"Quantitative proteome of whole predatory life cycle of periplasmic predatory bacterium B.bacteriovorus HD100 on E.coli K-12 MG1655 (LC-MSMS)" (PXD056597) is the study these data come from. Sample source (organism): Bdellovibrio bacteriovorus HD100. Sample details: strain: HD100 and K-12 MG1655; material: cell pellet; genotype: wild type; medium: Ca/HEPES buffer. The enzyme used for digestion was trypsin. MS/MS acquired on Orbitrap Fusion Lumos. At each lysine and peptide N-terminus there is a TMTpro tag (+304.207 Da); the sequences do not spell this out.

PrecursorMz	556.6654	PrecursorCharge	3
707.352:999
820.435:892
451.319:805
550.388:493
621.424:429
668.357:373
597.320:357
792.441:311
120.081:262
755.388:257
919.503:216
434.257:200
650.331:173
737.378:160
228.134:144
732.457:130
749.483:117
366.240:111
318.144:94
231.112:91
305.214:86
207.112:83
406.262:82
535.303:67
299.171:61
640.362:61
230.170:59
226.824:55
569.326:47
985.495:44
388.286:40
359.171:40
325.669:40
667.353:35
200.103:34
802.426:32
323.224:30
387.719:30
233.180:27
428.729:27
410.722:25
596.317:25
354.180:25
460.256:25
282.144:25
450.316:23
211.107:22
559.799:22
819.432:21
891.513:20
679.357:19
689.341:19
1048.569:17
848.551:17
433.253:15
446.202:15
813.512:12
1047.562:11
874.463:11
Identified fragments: 451.319: y1, 550.388: y2, 621.424: y3, 749.483: y4, 848.551: y5, 406.262: b1, 535.303: b2, 650.331: b3, 707.352: b4, 820.435: b5, 919.503: b6, 1047.562: b7, 732.457: y4-NH3, 689.341: b4-H2O, 802.426: b5-H2O, 679.357: a4, 792.441: a5, 891.513: a6, 200.103: int. QA, 228.134: int. VQ, 299.171: int. VQA, 305.214: intact tag
Shortlist:
1. TEDGIVQAVK | 99%
Modifications: only the fixed ones
Elemental formula: C61[13C]14H128N14[15N]4O23
Calculated monoisotopic mass: 1666.9751 Da
Backbone bonds with an ion: 9 of 9
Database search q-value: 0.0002
Source protein: ABC-type dipeptide transport system, ATPase component (dppD, Q6MNM5)
Position in protein: 18-27
Taxon: Bdellovibrio bacteriovorus
Stretches of unproven order: none